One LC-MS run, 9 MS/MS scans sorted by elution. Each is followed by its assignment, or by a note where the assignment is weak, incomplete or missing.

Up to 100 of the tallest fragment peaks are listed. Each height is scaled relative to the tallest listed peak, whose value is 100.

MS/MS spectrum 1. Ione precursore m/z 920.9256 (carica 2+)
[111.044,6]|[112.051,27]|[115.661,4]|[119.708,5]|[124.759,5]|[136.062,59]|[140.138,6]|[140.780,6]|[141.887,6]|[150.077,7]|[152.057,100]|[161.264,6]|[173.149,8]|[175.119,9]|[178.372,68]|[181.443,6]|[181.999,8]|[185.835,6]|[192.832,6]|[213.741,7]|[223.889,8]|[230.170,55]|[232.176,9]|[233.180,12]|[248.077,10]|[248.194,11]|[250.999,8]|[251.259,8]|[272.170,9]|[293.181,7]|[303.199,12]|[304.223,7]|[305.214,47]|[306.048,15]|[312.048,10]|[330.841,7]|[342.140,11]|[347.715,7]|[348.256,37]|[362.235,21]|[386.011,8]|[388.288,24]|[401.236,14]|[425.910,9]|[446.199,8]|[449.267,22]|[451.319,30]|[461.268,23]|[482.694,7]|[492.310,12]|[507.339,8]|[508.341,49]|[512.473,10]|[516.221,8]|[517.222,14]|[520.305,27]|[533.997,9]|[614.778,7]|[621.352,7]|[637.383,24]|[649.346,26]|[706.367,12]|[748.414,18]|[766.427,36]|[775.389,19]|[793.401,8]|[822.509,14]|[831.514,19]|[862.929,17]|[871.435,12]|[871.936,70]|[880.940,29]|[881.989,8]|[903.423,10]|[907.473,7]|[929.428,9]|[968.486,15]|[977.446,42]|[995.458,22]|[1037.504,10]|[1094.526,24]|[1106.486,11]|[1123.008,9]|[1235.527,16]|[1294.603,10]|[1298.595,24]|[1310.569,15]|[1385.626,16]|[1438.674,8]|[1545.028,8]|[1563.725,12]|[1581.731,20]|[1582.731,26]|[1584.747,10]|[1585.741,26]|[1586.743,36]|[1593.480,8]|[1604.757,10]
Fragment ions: 451.32 y1 +K[+304.2071], 508.34 y2 +G, 637.38 y3 +E, 766.43 y4 +E, 968.49 y6 +SD, 362.24 b1 +[+304.2071]-G, 449.27 b2 +S, 520.31 b3 +A, 649.35 b4 +E, 706.37 b5 +G, 748.41 y4-H2O, 1037.50 y7-H3PO4, 1094.53 y8-H3PO4, 1294.60 y10-H3PO4, 775.39 b6-H3PO4, 977.45 b8-H3PO4, 1106.49 b9-H3PO4, 1235.53 b10-H3PO4, 492.31 a3, 621.35 a4, 871.94 precursor-H3PO4^2, 305.21 whole tag
Potential peptides: {"[+304.2071]-GSAEGS[+79.9663]SDEEGK[+304.2071]": "75%", "[+304.2071]-GSAEGSS[+79.9663]DEEGK[+304.2071]": "25%"}
These differ only in where the modification sits.
From protein: Hepatoma-derived growth factor (Hdgf, P51859)
Protein positions: 127-138

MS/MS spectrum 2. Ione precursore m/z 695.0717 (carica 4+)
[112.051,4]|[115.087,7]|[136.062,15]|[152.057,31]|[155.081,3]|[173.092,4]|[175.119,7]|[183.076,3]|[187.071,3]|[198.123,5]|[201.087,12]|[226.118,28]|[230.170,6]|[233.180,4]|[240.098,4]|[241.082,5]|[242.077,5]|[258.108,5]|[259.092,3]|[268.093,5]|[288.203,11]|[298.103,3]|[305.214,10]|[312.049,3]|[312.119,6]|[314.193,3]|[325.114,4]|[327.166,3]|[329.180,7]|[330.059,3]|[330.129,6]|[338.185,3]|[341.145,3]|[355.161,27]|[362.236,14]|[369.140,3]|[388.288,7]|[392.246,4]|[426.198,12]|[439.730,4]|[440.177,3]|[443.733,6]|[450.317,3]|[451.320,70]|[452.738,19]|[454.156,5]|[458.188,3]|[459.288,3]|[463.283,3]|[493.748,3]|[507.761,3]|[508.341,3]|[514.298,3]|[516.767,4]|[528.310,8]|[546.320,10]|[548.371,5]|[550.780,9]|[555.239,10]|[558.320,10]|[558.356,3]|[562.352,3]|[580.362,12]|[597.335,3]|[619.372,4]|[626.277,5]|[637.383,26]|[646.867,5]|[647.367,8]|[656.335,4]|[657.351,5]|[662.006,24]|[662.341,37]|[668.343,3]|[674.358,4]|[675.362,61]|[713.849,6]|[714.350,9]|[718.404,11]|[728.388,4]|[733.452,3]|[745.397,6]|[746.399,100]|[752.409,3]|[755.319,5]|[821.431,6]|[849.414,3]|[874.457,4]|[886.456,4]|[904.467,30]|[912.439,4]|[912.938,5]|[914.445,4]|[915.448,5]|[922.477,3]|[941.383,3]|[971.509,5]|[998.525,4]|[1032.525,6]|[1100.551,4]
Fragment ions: 451.32 y1 +K[+304.2071], 580.36 y2 +E, 637.38 y3 +G, 752.41 y4 +D, 362.24 b1 +[+304.2071]-G, 459.29 b2 +P, 546.32 b3 +S, 675.36 b4 +E, 746.40 b5 +A, 971.51 b7 +PQ, 1100.55 b8 +E, 562.35 y2-H2O, 619.37 y3-H2O, 821.43 y5-H3PO4, 922.48 y6-H3PO4, 528.31 b3-H2O, 657.35 b4-H2O, 728.39 b5-H2O, 647.37 a4, 718.40 a5, 240.10 EGA-H2O internal, 258.11 EGA internal, 312.12 EAE-H2O internal, 330.13 EAE internal, 355.16 PQE internal, 426.20 EAPQ internal, 458.19 QEAE internal, 555.24 PQEAE internal, 626.28 PQEAEA internal, 305.21 whole tag
Potential peptides: {"[+304.2071]-GPSEAPQEAEAEEGATS[+79.9663]DGEK[+304.2071]": "90%", "[+304.2071]-GPSEAPQEAEAEEGAT[+79.9663]SDGEK[+304.2071]": "10%"}
These differ only in where the modification sits.
Mass error: +0.1 ppm
From protein: A-kinase anchor protein 12 (Akap12, Q9WTQ5)
Protein positions: 568-588
Stretches of unproven order: P6-Q7, A9-S17

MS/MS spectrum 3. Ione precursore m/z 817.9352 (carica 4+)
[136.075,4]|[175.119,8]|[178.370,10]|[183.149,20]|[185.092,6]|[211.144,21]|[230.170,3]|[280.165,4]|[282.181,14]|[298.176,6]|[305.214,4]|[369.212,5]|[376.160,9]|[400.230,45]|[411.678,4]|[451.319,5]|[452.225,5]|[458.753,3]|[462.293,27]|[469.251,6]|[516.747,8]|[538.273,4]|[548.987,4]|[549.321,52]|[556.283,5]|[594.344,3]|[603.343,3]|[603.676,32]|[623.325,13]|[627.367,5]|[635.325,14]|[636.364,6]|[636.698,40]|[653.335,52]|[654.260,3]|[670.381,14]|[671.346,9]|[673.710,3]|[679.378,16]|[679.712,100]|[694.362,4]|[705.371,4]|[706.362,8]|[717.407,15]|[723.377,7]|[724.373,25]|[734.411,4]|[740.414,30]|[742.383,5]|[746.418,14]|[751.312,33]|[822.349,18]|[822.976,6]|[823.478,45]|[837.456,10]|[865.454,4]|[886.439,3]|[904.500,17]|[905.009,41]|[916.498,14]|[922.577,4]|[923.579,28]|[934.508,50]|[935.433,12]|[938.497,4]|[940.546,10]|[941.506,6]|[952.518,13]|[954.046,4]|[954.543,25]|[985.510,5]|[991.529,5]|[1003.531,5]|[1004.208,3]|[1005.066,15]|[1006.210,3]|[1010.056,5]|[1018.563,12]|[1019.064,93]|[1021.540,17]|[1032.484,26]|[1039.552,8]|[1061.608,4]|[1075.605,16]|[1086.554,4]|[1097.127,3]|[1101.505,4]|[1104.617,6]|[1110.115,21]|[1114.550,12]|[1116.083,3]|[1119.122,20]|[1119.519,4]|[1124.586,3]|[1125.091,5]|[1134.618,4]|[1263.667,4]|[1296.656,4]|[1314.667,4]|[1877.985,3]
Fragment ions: 175.12 y1 +R, 400.23 y3 +PQ, 654.26 y5 +SS[+79.9663], 751.31 y6 +P, 376.16 y6^2, 822.35 y7 +A, 411.68 y7^2, 935.43 y8 +L, 1032.48 y9 +P, 516.75 y9^2, 1119.52 y10 +S, 923.58 b3 +[+304.2071]-K[+304.2071]AD, 462.29 b3^2, 823.48 b10^2, 549.32 b10^3, 905.01 b11^2 +Y, 603.68 b11^3, 954.54 b12^2 +V, 636.70 b12^3, 1019.06 b13^2 +E, 679.71 b13^3, 1075.61 b14^2 +L, 717.41 b14^3, 1119.12 b15^2 +S, 746.42 b15^3, 469.25 y4-H3PO4, 556.28 y5-H3PO4, 653.34 y6-H3PO4, 724.37 y7-H3PO4, 837.46 y8-H3PO4, 934.51 y9-H3PO4, 1021.54 y10-H3PO4, 1101.51 y10-H2O, 1134.62 y11-H3PO4, 1263.67 y12-H3PO4, 1124.59 y21-H3PO4^2, 1010.06 b13-H2O^2, 1110.12 b15-H2O^2, 183.15 PL-CO internal, 185.09 PS internal, 211.14 PL internal, 280.17 PSL-H2O internal, 282.18 PLA internal, 298.18 PSL internal, 369.21 SPLA internal, 136.08 Imm-Y, 305.21 whole tag, 1125.09 y21-H3PO4^2 13C
Potential peptides: {"[+304.2071]-K[+304.2071]ADGPRPSLDYVELSPLAPSS[+79.9663]PQR": "98%"}
Mass error: -1.0 ppm
From protein: TRIO and F-actin-binding protein (Triobp, Q99KW3)
Protein positions: 1584-1607
Stretches of unproven order: K1-D3, G4-D10, S20-S21, P22-Q23

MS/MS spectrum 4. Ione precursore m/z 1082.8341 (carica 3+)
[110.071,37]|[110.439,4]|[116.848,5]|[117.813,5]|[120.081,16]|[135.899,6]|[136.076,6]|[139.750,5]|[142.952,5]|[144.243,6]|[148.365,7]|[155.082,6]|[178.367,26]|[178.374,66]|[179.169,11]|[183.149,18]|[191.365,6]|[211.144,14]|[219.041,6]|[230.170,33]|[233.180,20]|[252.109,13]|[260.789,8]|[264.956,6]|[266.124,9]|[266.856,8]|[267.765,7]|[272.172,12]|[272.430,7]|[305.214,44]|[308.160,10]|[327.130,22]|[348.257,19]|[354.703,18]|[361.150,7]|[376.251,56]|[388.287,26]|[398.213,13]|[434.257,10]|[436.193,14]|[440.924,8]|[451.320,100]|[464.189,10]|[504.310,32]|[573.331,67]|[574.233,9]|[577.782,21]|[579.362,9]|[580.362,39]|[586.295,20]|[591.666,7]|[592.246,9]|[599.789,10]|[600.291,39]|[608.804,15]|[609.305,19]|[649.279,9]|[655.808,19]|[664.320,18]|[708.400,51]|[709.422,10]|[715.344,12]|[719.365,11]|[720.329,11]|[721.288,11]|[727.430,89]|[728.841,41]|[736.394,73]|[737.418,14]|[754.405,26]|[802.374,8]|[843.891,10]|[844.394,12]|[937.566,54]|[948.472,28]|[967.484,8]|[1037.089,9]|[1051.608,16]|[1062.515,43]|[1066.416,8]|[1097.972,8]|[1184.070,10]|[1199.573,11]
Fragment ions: 451.32 y1 +K[+304.2071], 580.36 y2 +E, 727.43 y3 +F, 937.57 y5 +PI, 1051.61 y6 +N, 376.25 b1 +[+304.2071]-A, 504.31 b2 +Q, 649.28 b8^2, 709.42 y3-H2O, 573.33 b3-H3PO4, 736.39 b4-H3PO4, 948.47 b6-H3PO4, 1062.52 b7-H3PO4, 1199.57 b8-H3PO4, 600.29 b8-H3PO4^2, 664.32 b9-H3PO4^2, 728.84 b10-H3PO4^2, 802.37 b11-H3PO4^2, 348.26 a1, 183.15 PI-CO internal, 211.14 PI internal, 252.11 NH internal, 266.12 HQ internal, 327.13 PDN internal, 464.19 PDNH internal, 592.25 PDNHQ internal, 721.29 PDNHQE internal, 110.07 Imm-H, 120.08 Imm-F, 136.08 Imm-Y, 305.21 whole tag
Potential peptides: {"[+304.2071]-AQS[+79.9663]YPDNHQEFTDYDNPIFEK[+304.2071]": "99%"}
Mass error: -1.1 ppm
From protein: Mitogen-activated protein kinase kinase kinase 2 (Map3k2, Q61083)
Protein positions: 237-257
Stretches of unproven order: S3-H8, Q9-D15, P17-I18

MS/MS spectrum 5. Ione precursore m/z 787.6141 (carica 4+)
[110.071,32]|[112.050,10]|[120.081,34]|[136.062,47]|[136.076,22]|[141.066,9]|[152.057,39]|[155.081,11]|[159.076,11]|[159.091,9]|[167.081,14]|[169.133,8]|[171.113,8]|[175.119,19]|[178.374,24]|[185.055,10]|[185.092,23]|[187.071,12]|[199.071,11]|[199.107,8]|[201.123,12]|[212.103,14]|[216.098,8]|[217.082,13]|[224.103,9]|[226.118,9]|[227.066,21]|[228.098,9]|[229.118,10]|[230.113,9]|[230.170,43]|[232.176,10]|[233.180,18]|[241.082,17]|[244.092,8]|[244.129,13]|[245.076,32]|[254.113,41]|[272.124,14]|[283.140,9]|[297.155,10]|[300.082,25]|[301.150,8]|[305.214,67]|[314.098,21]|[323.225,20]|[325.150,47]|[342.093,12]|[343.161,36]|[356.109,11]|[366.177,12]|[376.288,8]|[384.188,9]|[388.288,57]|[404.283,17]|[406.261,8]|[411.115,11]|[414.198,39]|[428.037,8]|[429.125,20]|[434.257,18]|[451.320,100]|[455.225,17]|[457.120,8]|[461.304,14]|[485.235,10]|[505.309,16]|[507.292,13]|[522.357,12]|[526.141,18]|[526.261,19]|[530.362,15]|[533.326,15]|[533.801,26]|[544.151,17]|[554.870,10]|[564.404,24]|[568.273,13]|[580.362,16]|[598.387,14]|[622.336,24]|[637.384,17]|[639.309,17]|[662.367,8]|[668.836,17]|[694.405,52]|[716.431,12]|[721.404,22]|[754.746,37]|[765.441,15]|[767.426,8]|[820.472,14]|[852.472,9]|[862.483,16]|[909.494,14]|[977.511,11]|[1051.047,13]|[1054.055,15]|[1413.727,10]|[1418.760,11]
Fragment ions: 451.32 y1 +K[+304.2071], 580.36 y2 +E, 637.38 y3 +G, 694.41 y4 +G, 765.44 y5 +A, 852.47 y6 +S, 909.49 y7 +G, 668.84 y12^2, 185.09 b2 +[+42.0106]-AA, 272.12 b3 +S, 343.16 b4 +A, 414.20 b5 +A, 485.24 b6 +A, 167.08 b2-H2O, 254.11 b3-H2O, 325.15 b4-H2O, 568.27 b7-H3PO4, 639.31 b8-H3PO4, 244.13 a3, 212.10 ASA-H2O internal, 216.10 ASG internal, 230.11 ASA internal, 244.09 GEG internal, 301.15 ASAA internal, 305.21 whole tag
Potential peptides: {"[+42.0106]-AASAAAT[+79.9663]AAASAATAASAASGSPGSGEGSAGGEK[+304.2071]": "40%", "[+42.0106]-AASAAATAAAS[+79.9663]AATAASAASGSPGSGEGSAGGEK[+304.2071]": "20%", "[+42.0106]-AASAAATAAASAATAASAASGS[+79.9663]PGSGEGSAGGEK[+304.2071]": "10%", "[+42.0106]-AASAAATAAASAATAAS[+79.9663]AASGSPGSGEGSAGGEK[+304.2071]": "5%"}
These differ only in where the modification sits.

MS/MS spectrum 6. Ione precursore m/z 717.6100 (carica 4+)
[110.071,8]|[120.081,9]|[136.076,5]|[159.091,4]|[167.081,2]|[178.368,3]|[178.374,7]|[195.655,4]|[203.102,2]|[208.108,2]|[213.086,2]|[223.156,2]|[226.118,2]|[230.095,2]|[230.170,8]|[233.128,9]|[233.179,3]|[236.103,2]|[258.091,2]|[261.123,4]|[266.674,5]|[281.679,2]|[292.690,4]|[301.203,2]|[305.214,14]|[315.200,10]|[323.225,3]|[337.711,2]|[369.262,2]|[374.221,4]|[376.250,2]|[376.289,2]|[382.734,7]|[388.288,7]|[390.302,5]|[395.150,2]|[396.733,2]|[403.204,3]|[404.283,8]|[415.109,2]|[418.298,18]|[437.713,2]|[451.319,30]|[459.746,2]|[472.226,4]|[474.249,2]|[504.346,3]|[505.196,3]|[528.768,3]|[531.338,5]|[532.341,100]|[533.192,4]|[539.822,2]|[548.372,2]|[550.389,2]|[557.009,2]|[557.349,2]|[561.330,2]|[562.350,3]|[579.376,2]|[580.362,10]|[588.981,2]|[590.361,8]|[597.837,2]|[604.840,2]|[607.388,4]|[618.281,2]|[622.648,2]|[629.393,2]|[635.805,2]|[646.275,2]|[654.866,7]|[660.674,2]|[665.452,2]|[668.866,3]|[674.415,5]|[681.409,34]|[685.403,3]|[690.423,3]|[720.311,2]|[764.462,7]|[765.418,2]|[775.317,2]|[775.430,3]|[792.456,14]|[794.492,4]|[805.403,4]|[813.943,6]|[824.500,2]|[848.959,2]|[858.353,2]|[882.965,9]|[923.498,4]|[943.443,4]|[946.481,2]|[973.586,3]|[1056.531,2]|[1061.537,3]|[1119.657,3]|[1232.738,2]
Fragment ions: 451.32 y1 +K[+304.2071], 580.36 y2 +E, 681.41 y3 +T, 794.49 y4 +L, 418.30 b1 +[+304.2071]-I, 532.34 b2 +N, 629.39 b3 +P, 792.46 b4 +Y, 923.50 b5 +M, 562.35 y2-H2O, 281.68 y2-H2O^2, 1119.66 y7-CH4SO, 1232.74 y8-CH4SO, 775.43 b4-NH3, 390.30 a1, 504.35 a2, 764.46 a4, 230.10 PC[+57.0215]-CO internal, 233.13 PY-CO internal, 258.09 PC[+57.0215] internal, 261.12 PY internal, 395.15 PC[+57.0215]H internal, 110.07 Imm-H, 136.08 Imm-Y, 305.21 whole tag
Potential peptides: {"[+304.2071]-INPYMSS[+79.9663]PC[+57.0215]HIEM[+15.9949]ILTEK[+304.2071]": "75%", "[+304.2071]-INPYMS[+79.9663]SPC[+57.0215]HIEM[+15.9949]ILTEK[+304.2071]": "15%"}
These differ only in where the modification sits.

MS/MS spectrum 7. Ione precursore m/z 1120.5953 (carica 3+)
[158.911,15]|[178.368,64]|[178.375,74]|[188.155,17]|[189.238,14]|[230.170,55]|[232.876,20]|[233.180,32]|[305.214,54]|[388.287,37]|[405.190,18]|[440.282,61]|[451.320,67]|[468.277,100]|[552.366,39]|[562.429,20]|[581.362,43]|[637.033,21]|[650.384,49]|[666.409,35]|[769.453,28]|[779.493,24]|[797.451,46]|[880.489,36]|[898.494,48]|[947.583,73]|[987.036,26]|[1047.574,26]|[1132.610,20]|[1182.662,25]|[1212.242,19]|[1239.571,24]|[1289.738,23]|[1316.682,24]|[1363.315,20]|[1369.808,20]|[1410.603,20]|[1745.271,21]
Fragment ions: 451.32 y1 +K[+304.2071], 552.37 y2 +T, 666.41 y3 +N, 779.49 y4 +L, 947.58 y6 +PA, 1289.74 y10, 1182.66 y17^2, 468.28 b1 +[+304.2071]-Y, 581.36 b2 +L, 650.38 b3-H3PO4, 797.45 b4-H3PO4, 898.49 b5-H3PO4, 987.04 b12-H3PO4^2, 440.28 a1, 305.21 whole tag
Potential peptides: {"[+304.2071]-YLS[+79.9663]FTPPEK[+304.2071]DGFPSGTPALNTK[+304.2071]": "70%", "[+304.2071]-YLSFT[+79.9663]PPEK[+304.2071]DGFPSGTPALNTK[+304.2071]": "30%"}
These differ only in where the modification sits.
From protein: Serine/threonine-protein kinase PAK 2 (Pak2, Q8CIN4)
Protein positions: 139-160

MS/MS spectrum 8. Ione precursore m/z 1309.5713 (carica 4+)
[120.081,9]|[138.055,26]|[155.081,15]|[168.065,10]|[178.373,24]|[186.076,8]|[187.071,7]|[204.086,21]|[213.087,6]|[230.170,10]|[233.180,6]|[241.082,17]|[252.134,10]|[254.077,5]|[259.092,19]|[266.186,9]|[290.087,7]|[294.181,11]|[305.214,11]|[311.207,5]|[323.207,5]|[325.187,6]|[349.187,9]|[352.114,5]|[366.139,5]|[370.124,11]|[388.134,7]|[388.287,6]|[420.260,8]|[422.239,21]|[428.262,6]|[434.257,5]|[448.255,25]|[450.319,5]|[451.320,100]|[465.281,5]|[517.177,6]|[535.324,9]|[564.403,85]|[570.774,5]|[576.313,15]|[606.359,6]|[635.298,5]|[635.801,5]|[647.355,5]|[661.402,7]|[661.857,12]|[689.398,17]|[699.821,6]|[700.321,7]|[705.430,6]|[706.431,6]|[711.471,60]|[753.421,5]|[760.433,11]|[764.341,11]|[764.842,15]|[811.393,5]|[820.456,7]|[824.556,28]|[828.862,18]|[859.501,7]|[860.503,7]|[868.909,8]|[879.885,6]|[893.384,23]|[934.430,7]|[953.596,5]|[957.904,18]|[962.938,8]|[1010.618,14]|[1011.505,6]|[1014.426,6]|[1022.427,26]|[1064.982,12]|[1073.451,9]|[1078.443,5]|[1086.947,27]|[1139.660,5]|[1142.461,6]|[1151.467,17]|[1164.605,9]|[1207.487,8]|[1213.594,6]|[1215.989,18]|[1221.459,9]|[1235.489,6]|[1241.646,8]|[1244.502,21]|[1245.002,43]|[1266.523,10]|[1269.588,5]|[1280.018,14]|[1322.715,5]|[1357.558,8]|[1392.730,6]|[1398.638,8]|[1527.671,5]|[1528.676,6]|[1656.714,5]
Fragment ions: 451.32 y1 +K[+304.2071], 564.40 y2 +L, 711.47 y3 +F, 824.56 y4 +L, 953.60 y5 +E, 1010.62 y6 +G, 1139.66 y7 +E, 753.42 b3 +[+304.2071]-RYE, 1011.51 b5 +EE, 570.77 b6^2 +E, 1269.59 b7 +E, 635.30 b7^2, 1398.64 b8 +E, 699.82 b8^2, 1527.67 b9 +E, 764.34 b9^2, 1656.71 b10 +E, 828.86 b10^2, 893.38 b11^2 +E, 957.90 b12^2 +E, 1022.43 b13^2 +E, 1086.95 b14^2 +E, 1151.47 b15^2 +E, 1215.99 b16^2 +E, 1244.50 b17^2 +G, 1280.02 b18^2 +A, 1078.44 b14-NH3^2, 1142.46 b15-H2O^2, 1207.49 b16-NH3^2, 1235.49 b17-H2O^2, 155.08 PG internal, 187.07 EG internal, 241.08 EE-H2O internal, 252.13 PGP internal, 259.09 EE internal, 294.18 PPV internal, 325.19 PVQ internal, 349.19 PGPP internal, 370.12 EEE-H2O internal, 388.13 EEE internal, 422.24 PPVQ internal, 448.26 PGPPV internal, 517.18 EEEE internal, 535.32 PPVQL internal, 576.31 PGPPVQ internal, 606.36 PPVQLA internal, 120.08 Imm-F, 305.21 whole tag, 635.80 b7^2 13C, 700.32 b8^2 13C, 764.84 b9^2 13C, 1245.00 b17^2 13C, 1528.68 b9 13C
Potential peptides: {"[+304.2071]-RYEEEEEEEEEEEEEEGAPGPPVQLAVDDS[+79.9663]S[+79.9663]DEGELFLK[+304.2071]": "99%"}
Mass error: -0.0 ppm
From protein: Protein KRI1 homolog (Kri1, F6WIU1)
Protein positions: 254-292
Stretches of unproven order: R1-E3, P19-D32

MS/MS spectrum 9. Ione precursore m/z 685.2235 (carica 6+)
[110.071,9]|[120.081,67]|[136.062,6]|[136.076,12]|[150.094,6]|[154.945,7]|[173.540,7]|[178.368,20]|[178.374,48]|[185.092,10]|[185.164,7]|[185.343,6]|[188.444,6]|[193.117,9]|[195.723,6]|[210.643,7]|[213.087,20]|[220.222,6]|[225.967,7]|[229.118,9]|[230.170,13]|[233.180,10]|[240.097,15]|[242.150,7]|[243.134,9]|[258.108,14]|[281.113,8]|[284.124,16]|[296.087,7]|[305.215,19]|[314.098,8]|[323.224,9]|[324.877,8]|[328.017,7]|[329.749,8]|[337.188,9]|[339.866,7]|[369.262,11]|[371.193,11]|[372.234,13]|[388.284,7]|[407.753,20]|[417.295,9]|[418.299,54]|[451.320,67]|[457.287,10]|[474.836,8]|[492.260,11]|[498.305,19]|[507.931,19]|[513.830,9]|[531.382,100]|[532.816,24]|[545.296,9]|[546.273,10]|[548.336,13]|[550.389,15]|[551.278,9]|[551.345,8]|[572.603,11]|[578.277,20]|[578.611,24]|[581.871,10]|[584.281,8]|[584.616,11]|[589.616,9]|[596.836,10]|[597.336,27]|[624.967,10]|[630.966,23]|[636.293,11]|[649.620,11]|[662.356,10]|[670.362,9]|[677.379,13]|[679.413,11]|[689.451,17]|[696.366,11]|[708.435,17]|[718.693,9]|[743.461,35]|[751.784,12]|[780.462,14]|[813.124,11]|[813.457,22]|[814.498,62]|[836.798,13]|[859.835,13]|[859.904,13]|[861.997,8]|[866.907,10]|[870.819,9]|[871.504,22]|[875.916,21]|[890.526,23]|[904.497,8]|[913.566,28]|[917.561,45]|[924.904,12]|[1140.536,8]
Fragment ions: 451.32 y1 +K[+304.2071], 550.39 y2 +V, 890.53 y5 +PEN, 813.12 y13^3, 836.80 y14^3 +A, 418.30 b1 +[+304.2071]-L, 531.38 b2 +L, 743.46 b4 +PD, 814.50 b5 +A, 913.57 b6 +V, 284.12 PDA internal, 371.19 LEQ internal, 305.22 whole tag, 813.46 y13^3 13C
Potential peptides: {"[+304.2071]-LLPDAVLEQLTTASEADIK[+304.2071]K[+304.2071]S[+79.9663]PENVK[+304.2071]": "40%", "[+304.2071]-LLPDAVLEQLTTAS[+79.9663]EADIK[+304.2071]K[+304.2071]SPENVK[+304.2071]": "20%", "[+304.2071]-LLPDAVLEQLT[+79.9663]TASEADIK[+304.2071]K[+304.2071]SPENVK[+304.2071]": "15%", "[+304.2071]-LLPDAVLEQLTT[+79.9663]ASEADIK[+304.2071]K[+304.2071]SPENVK[+304.2071]": "10%"}
These differ only in where the modification sits.
From protein: U3 small nucleolar RNA-associated protein NOL7 (Nol7, Q9D7Z3)
Protein positions: 109-134

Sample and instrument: Origin (species): Mus musculus. Pancreas ground under liquid nitrogen, lysed with SDC, S-trap tryptic digestion, TMTpro 16-plex labelling, Fe-NTA phosphopeptide enrichment, nanoLC Orbitrap Fusion Lumos with FAIMS, DDA hrMS2. Sample details: material: pancreas tissue; extract: phosphopeptide enrichment (Fe-NTA). The proteins underwent trypsin digestion. Tandem mass spectra were obtained on Orbitrap Fusion Lumos by means of HCD fragmentation.